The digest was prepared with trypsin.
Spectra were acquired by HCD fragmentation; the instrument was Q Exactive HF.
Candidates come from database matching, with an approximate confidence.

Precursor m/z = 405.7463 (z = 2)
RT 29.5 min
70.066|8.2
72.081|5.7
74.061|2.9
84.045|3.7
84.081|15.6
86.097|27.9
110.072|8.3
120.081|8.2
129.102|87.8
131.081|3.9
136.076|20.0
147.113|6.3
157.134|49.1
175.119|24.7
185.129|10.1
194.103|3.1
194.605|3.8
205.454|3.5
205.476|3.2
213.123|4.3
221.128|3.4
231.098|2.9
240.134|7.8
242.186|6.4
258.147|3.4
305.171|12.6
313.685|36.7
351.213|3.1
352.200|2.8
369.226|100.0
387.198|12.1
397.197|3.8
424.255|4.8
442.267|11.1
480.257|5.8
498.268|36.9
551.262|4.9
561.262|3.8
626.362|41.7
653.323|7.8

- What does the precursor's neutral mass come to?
  809.478 Da [(m/z − 1.00728) × 2].

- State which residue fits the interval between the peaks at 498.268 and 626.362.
  Gap 128.094: lysine (K), residue mass 128.095.

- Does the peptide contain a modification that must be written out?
  None.

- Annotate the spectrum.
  [(70.066, "imm P"), (84.045, "imm E-18"), (84.081, "imm K-17"), (86.097, "imm L/I"), (157.134, "a_2"), (175.119, "y_1"), (185.129, "b_2"), (213.123, "b_4-17^2+"), (240.134, "internal KE-18"), (242.186, "internal LK"), (258.147, "internal KE"), (305.171, "y_5-17^2+"), (313.685, "y_5^2+"), (351.213, "y_3-18"), (352.200, "y_3-17"), (369.226, "y_3"), (424.255, "b_4-18"), (442.267, "b_4"), (480.257, "y_4-18"), (498.268, "y_4"), (626.362, "y_5")]

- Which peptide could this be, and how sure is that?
  ALKEPPR
Est. probability: 95%

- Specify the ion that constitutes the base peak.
  The ion observed at m/z 369.226 is y_3. It represents the last 3 residues (PPR), charge 1+.

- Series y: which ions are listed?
  y1, y3, y4 and y5.

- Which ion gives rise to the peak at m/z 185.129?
  m/z 185.129 represents b_2, namely the first 2 residues (AL), charge 1+.

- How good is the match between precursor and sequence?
  Calculated m/z 405.7452 implies an error of +2.6 ppm.